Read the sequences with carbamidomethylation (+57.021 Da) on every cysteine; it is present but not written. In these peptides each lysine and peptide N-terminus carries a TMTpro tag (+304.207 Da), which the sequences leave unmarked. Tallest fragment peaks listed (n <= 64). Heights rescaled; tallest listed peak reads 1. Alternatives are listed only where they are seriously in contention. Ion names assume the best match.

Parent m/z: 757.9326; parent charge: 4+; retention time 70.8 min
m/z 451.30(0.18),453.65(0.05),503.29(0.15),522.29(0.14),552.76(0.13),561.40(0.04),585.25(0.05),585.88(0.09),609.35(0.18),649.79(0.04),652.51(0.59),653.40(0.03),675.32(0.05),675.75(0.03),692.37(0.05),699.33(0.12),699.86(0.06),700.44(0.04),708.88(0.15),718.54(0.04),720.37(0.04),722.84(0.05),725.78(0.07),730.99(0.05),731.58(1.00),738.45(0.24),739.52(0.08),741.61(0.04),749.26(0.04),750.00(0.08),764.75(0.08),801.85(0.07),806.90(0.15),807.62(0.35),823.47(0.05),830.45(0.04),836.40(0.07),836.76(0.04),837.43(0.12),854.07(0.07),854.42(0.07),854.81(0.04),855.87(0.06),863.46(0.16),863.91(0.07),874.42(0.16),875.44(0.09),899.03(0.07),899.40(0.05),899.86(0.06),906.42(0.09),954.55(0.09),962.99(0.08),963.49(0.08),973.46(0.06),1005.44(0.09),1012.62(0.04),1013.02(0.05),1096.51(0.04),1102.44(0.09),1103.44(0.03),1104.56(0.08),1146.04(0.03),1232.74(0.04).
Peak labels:
451.30	y1+
522.29	y2+
609.35	y3+
738.45	y4+
837.43	y5+
692.37	y7++
806.90	y9++
863.46	y10++
899.03	y11++
962.99	y12++
1012.62	y13++
906.42	b6+
1005.44	b7+
503.29	b7++
1104.56	b8+
552.76	b8++
1232.74	b9+
652.51	b10++
708.88	b11++
823.47	b13++
1096.51	b15++
720.37	y4-H2O+
739.52	y4+ iso1
Matches:
1. TVDTGQVVQAINDNKVESAK	99%
PTMs: only the fixed ones
Molecular formula: C112[13C]21H225N29[15N]6O43
Error: -0.3 ppm
Explained intensity: 44%
Backbone bonds with an ion: 12 of 19
From protein: ATP-dependent zinc metalloprotease FtsH (ftsH, A0A291QCN8)
Location: 25-44
Protein's organism: Streptomyces formicae
Residues whose order the peaks leave open: T1-Q6, N12-D13, N14-K15

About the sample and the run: The sample originates from Streptomyces formicae. Sample details: material: whole-cell biomass; medium: SFM agar; time: 5 days growth. Digest: trypsin. Fragmentation by CID; spectra measured on Orbitrap Eclipse. MS2 resolution: low (0.5 m/z tolerance).